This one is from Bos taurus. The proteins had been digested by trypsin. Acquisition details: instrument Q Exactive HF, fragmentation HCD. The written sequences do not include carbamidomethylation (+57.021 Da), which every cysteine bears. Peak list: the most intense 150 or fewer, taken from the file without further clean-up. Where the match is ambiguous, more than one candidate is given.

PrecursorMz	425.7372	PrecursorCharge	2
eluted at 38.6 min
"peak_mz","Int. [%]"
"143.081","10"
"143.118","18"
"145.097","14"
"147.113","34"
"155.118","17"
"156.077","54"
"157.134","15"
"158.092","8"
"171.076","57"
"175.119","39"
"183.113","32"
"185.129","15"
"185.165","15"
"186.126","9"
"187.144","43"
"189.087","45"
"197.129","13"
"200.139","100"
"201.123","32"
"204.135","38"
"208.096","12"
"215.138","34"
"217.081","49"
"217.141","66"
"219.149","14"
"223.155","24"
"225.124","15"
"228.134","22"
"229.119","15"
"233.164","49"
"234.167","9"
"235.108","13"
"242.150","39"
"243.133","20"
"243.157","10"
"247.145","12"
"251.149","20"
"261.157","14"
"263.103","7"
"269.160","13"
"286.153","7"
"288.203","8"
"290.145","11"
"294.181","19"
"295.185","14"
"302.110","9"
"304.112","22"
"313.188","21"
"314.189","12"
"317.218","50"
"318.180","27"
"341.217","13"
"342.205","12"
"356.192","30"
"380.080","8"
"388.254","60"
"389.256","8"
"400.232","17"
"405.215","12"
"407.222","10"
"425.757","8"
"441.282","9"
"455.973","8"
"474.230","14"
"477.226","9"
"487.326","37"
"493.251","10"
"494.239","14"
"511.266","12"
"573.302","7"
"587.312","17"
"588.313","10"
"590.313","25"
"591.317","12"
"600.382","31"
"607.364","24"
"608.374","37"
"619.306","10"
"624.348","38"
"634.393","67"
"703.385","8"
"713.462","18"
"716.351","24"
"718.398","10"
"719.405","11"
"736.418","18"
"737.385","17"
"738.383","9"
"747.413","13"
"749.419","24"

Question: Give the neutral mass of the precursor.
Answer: In daltons, 849.460, from (m/z − 1.00728) × 2.

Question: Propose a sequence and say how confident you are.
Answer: TDFVALGK (0.99)

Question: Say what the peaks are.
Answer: 147.113 y1; 204.135 y2; 317.218 y3; 388.254 y4; 487.326 y5; 634.393 y6; 749.419 y7; 217.081 b2; 186.126 y2-18; 189.087 a2; 242.150 internal-ALG; 318.180 internal-FVA; 341.217 internal-VALG; 389.256 y4 isotope